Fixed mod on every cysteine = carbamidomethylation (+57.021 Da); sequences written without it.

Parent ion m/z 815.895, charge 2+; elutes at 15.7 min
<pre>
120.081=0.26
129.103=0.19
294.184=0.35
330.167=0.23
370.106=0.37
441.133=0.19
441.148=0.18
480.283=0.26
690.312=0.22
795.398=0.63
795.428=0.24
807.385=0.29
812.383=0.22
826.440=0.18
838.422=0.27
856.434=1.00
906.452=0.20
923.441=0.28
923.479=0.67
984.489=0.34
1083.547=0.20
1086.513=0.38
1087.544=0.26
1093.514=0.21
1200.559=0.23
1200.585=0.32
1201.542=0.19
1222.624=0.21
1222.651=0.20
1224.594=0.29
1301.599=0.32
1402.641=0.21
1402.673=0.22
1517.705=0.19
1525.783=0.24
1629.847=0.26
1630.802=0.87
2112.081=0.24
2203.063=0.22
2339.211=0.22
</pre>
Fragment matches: 120.081 (imm(F)); 129.103 (y1-H2O); 294.184 (y2); 330.167 (b3); 480.283 (y4); 690.312 (b6-H2O); 795.398 (y6); 807.385 (parent-NH3++); 906.452 (y7-NH3); 923.479 (y7); 1086.513 (y8); 1200.559 (y9); 1301.599 (y10); 1402.673 (y11); 1517.705 (y12)
Potential peptides:
1) LDTTNYQWESVFK (prob. 0.99)
Modifications: none | Share of listed intensity explained: 39% | Bonds covered: 9 of 12 | Measured neutral mass: 1629.775 Da | Order not fixed by the main ion series: W8-E9, S10-V11, F12-K13

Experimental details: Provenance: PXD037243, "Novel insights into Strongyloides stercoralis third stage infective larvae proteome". Organism: Strongyloides stercoralis. Conditions of this sample: material: infective third-stage larvae (iL3); time: 3 days agar plate culture; extract: RapiGest SF in TEAB lysate, tryptic digest. The digest was prepared with trypsin. The mass spectrometer used for acquisition was TripleTOF 5600.